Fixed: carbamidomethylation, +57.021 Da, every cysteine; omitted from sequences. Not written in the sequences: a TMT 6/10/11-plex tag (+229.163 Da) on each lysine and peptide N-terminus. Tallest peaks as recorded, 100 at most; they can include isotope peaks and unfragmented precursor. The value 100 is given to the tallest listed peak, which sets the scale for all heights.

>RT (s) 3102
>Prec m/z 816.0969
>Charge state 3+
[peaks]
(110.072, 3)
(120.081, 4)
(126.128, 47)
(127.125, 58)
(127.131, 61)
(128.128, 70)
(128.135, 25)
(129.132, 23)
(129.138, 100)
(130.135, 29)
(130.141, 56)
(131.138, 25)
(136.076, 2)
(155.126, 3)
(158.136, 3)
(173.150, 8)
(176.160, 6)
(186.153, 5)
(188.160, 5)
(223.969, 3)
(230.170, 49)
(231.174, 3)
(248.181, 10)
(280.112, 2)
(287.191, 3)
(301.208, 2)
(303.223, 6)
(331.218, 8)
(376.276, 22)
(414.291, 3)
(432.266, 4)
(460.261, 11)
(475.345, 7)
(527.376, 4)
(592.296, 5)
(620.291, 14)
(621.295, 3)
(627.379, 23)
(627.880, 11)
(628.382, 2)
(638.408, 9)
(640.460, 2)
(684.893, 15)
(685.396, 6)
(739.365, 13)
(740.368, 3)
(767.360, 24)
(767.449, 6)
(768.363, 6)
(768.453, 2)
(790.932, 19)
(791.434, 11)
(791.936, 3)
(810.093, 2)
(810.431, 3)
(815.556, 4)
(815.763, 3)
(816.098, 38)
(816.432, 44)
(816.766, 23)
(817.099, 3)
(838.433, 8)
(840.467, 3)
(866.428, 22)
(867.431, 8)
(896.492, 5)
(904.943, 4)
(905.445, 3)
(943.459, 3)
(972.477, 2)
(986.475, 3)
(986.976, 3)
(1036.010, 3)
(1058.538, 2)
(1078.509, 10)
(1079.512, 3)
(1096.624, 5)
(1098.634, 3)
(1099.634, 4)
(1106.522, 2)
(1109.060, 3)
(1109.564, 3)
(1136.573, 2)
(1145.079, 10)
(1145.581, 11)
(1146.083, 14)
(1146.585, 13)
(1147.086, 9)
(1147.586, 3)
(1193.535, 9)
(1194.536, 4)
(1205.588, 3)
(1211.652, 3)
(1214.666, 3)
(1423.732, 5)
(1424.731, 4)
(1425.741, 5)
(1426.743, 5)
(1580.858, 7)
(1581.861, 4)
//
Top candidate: TECFVPDDKEEYVK
Assignment confidence: high
Could also be: none found
Formula: C101[13C]12H175N20[15N]3O34S
Calculated monoisotopic mass: 2445.2706 Da
Intensity explained: 85%
Cleavages seen: 12 of 13
Order not fixed by the main ion series: P6-D7
Ions assigned:
imm F: 120.081
reporter ion: 126.128
reporter ion: 127.125
reporter ion: 127.131
reporter ion: 128.128
reporter ion: 128.135
reporter ion: 129.132
reporter ion: 129.138
reporter ion: 130.135
reporter ion: 130.141
reporter ion: 131.138
imm Y: 136.076
intact tag: 230.170
intact tag M+1: 231.174
a1: 303.223
b1: 331.218
y1: 376.276
a2: 432.266
b2: 460.261
y2: 475.345
a3: 592.296
b3: 620.291
b3 M+1: 621.295
y6²⁺: 627.379
y6²⁺ M+1: 627.880
y6²⁺ M+2: 628.382
y3: 638.408
y7²⁺: 684.893
y7²⁺ M+1: 685.396
a4: 739.365
a4 M+1: 740.368
b4: 767.360
y4: 767.449
b4 M+1: 768.363
y4 M+1: 768.453
y9²⁺: 790.932
y9²⁺ M+1: 791.434
y9²⁺ M+2: 791.936
precursor-H2O³⁺: 810.093
precursor-H2O³⁺ M+1: 810.431
precursor³⁺: 816.098
precursor³⁺ M+1: 816.432
precursor³⁺ M+2: 816.766
precursor³⁺ M+3: 817.099
a5: 838.433
y10²⁺: 840.467
b5: 866.428
b5 M+1: 867.431
y5: 896.492
b11²⁺: 904.943
b11²⁺ M+1: 905.445
internal-PDDKEE: 943.459
b12²⁺: 986.475
b12²⁺ M+1: 986.976
b13²⁺: 1036.010
y13²⁺: 1058.538
b7: 1078.509
b7 M+1: 1079.512
b8: 1193.535
b8 M+1: 1194.536
y9: 1580.858
y9 M+1: 1581.861

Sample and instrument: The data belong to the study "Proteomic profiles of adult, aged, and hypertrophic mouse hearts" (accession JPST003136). Sample origin: Mus musculus. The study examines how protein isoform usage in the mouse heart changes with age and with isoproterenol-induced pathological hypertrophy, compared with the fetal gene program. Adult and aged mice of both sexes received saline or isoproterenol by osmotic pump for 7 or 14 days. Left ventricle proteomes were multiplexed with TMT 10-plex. Sample conditions: strain: C57BL/6J; material: heart left ventricle. Proteolysis: trypsin. Spectra were recorded on Q Exactive using HCD fragmentation.